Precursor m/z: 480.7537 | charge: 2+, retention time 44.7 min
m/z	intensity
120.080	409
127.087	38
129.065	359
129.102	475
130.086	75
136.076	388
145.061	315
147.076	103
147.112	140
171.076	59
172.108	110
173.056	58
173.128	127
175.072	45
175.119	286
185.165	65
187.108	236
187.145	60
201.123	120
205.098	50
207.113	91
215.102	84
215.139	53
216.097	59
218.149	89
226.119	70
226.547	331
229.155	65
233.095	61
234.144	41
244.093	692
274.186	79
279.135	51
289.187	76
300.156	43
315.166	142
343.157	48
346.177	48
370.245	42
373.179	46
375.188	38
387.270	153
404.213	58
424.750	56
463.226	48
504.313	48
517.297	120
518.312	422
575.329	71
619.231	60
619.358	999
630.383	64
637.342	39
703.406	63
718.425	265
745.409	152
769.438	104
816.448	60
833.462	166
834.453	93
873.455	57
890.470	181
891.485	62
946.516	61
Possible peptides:
* SGADLLDAAK | 0.99
Mods: none
Elemental formula: C40H69N11O16
Share of listed intensity explained: 20%
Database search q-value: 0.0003
Identified fragments:
147.112	y_1+
218.149	y_2+
289.187	y_3+
404.213	y_4+
517.297	y_5+
630.383	y_6+
745.409	y_7+
816.448	y_8+
145.061	b_2+
216.097	b_3+
129.102	y_1-H2O+
130.086	y_1-NH3+
201.123	y_2-NH3+

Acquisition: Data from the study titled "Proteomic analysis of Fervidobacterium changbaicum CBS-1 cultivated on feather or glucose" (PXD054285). This sample is of Fervidobacterium changbaicum origin. Recorded for this sample: strain: CBS-1; genome: CP026721. Digestion was done with trypsin. The instrument was Orbitrap Exploris 480.